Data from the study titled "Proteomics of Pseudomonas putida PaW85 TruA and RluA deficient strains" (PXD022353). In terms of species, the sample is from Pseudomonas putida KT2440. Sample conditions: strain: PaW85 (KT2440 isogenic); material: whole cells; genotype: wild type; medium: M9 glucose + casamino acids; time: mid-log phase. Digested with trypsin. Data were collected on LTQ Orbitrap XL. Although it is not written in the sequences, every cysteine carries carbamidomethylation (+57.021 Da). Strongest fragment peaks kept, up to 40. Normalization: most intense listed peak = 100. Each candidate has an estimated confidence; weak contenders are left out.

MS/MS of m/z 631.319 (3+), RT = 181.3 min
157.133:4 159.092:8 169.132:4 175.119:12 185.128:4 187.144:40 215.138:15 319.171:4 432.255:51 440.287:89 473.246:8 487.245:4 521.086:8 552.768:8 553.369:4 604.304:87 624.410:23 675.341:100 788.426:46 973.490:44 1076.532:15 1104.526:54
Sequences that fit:
#1 LFDRPTGWMLAGDLGSR (0.90)
Mods: none
Molecular formula: C84H130N24O24S
Monoisotopic mass: 1890.9411 Da
Backbone bonds with an ion: 7 of 16
Species: Pseudomonas putida
Neutral mass: 1890.935 Da
Fragment assignments: {"y1": 175.119, "y3": 319.171, "y4": 432.255, "y6": 604.304, "y7": 675.341, "y8": 788.426, "b8": 973.490, "b8²⁺": 487.245, "b9": 1104.526, "b9²⁺": 552.768, "a9": 1076.532, "internal LA-CO": 157.133, "internal LA": 185.128, "Imm-W": 159.092}